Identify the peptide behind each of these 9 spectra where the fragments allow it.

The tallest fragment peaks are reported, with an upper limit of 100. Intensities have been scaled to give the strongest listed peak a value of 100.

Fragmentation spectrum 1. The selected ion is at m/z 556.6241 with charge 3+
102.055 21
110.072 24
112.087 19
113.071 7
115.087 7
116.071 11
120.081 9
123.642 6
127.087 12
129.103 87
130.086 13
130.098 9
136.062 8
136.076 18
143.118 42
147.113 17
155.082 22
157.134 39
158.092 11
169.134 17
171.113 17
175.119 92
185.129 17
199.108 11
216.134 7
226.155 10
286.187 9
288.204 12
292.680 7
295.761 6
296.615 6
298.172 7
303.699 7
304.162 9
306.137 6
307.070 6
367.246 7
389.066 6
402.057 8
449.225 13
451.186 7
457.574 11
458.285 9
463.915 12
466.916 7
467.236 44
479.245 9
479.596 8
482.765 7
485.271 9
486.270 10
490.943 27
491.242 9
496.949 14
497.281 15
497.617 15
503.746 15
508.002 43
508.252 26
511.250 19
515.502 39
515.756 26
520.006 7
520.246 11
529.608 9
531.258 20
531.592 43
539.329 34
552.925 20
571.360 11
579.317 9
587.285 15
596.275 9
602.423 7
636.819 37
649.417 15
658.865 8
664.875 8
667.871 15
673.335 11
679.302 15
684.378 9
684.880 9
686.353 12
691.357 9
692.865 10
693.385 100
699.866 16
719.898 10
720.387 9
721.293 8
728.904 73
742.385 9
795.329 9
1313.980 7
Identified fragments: nothing assigned
Putative IDs: no peptide assigned
Measured neutral mass: 1666.850 Da

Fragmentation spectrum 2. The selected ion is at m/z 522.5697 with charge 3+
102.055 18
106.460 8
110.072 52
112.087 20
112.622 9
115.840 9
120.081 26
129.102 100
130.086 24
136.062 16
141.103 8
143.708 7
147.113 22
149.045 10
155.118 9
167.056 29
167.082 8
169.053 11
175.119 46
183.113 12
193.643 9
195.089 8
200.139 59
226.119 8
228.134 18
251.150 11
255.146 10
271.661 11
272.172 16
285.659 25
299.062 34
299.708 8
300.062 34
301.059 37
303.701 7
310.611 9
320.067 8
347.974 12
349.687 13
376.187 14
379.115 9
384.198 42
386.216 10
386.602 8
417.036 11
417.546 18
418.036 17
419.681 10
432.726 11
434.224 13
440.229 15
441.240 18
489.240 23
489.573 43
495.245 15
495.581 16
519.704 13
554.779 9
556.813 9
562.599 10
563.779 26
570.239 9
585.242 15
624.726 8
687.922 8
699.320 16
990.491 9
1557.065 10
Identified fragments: nothing assigned
Putative IDs: unknown
Measured neutral mass: 1564.687 Da

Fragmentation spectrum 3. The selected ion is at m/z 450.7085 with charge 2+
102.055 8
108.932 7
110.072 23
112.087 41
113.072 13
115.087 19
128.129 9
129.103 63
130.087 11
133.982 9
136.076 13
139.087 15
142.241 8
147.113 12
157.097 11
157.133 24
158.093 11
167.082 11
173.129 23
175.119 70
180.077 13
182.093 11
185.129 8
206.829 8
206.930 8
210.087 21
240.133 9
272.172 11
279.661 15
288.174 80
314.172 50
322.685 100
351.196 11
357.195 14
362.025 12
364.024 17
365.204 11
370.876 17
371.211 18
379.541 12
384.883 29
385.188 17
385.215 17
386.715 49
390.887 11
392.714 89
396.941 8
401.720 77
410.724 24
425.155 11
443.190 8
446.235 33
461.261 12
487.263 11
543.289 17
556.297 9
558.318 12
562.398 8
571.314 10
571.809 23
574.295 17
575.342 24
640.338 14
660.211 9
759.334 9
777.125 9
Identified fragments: nothing assigned
Putative IDs: unknown
Measured neutral mass: 899.402 Da

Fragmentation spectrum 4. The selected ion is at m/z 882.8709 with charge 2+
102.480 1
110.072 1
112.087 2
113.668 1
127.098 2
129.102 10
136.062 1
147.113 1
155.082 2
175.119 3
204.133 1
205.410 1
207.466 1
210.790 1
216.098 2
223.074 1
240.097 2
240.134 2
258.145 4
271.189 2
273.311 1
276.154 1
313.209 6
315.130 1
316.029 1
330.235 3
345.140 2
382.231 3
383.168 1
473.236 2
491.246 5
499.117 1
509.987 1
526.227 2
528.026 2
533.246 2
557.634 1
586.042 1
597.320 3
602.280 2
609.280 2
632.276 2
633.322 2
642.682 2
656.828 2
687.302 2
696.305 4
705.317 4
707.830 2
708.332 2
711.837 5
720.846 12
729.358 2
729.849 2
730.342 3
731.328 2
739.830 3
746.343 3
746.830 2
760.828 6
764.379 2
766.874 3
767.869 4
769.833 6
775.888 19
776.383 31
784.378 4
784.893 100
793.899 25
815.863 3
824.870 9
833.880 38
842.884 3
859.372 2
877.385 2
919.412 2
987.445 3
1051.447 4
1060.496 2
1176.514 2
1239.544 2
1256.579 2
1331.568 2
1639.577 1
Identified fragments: immonium R-NH3 = 112.087; y1-H2O = 129.102; y1 = 147.113; y2-H2O = 258.145; y2 = 276.154; b2 = 313.209; QES internal = 345.140; b3-H3PO4 = 382.231; y4-H2O = 473.236; y4 = 491.246; y5-H2O = 602.280; b10-H3PO4++ = 632.276; b11-H3PO4++ = 696.305; y6-H2O = 730.342; y6-NH3 = 731.328; b12-H3PO4++ = 760.828; parent-H3PO4++ = 833.880; y7-H2O = 859.372; y7 = 877.385; b7-H3PO4 = 919.412; b9-H3PO4 = 1176.514
Putative IDs:
1. RRS[+79.9663]QS[+79.9663]IEQESQEK	90%
2. RRS[+79.9663]QSIEQES[+79.9663]QEK	5%
The site of the modification is ambiguous.
Chemical formula: C63H111N23O32P2; Measured neutral mass: 1763.727 Da; Stretches of unproven order: S3-I6, E7-E9, S10-Q11

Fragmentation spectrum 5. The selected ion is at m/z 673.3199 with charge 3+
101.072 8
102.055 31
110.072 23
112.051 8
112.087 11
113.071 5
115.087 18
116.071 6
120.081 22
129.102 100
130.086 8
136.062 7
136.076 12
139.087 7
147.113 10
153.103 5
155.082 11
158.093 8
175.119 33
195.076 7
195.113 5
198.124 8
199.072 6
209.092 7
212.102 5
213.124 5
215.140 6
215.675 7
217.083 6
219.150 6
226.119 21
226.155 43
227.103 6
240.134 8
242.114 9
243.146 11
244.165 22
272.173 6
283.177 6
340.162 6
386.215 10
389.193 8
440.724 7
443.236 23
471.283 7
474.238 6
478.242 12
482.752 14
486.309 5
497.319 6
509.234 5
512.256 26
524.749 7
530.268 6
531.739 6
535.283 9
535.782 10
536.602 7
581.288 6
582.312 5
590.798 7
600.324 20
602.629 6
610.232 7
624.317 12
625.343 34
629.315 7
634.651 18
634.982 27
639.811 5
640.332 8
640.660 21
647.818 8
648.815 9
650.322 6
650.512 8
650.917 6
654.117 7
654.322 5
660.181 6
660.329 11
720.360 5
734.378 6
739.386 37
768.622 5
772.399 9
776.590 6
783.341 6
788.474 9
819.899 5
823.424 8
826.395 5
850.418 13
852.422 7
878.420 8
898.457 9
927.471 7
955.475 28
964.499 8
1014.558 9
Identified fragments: nothing assigned
Putative IDs: no reliable match
Measured neutral mass: 2016.938 Da

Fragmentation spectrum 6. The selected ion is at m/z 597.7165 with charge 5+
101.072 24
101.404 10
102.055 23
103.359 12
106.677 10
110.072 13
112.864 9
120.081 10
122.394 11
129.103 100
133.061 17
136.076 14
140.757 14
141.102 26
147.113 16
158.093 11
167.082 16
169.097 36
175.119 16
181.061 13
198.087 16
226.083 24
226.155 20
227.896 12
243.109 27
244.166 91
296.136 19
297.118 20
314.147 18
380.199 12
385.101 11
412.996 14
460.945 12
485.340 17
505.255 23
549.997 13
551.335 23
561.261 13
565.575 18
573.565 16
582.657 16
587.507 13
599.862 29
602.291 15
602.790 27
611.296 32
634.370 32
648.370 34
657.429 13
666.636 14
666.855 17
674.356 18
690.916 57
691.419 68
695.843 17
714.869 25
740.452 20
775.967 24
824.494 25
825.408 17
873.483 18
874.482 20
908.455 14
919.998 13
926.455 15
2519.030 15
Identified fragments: nothing assigned
Putative IDs: no reliable match
Measured neutral mass: 2983.546 Da

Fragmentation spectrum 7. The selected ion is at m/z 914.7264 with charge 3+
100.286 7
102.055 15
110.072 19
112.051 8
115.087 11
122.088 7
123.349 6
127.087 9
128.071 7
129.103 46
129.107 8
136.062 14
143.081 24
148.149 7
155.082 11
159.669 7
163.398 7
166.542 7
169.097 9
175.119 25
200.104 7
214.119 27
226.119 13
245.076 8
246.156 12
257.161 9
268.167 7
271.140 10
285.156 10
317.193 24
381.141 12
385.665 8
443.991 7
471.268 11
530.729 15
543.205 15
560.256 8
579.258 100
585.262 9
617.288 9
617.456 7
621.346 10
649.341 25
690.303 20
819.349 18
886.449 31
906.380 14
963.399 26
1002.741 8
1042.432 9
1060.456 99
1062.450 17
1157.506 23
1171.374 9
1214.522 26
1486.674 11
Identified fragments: nothing assigned
Putative IDs: no peptide assigned
Measured neutral mass: 2741.157 Da

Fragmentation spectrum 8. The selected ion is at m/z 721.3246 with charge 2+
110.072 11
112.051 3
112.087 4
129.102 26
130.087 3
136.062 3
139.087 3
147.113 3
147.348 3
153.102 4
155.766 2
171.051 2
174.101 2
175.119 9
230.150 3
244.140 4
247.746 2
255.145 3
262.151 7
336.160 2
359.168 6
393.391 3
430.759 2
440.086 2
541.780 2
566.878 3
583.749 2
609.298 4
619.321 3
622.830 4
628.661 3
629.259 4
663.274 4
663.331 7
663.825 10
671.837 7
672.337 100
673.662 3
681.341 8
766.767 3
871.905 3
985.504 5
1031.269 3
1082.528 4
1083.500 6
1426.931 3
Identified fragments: nothing assigned
Putative IDs: no peptide assigned
Measured neutral mass: 1440.635 Da

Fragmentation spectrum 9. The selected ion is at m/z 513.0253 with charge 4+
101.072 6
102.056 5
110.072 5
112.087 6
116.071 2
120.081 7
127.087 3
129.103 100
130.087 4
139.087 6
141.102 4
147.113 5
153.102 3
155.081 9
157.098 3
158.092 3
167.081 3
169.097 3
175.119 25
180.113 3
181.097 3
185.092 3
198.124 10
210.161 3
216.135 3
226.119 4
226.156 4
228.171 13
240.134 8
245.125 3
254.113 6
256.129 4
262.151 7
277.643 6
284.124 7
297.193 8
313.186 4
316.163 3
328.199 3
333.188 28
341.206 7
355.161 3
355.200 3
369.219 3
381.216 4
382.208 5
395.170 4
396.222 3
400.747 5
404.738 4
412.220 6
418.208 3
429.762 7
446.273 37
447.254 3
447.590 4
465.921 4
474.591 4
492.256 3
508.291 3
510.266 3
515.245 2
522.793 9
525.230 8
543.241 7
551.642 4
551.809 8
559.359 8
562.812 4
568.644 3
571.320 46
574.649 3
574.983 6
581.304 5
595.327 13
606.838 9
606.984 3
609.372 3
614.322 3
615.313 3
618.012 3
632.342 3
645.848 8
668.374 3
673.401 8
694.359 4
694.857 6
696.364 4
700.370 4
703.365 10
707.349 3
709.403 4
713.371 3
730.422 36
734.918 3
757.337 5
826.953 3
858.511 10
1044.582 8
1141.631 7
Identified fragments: nothing assigned
Putative IDs: unidentified
Measured neutral mass: 2048.072 Da

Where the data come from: The sample derives from Homo sapiens. The mass spectrometer was Q Exactive HF.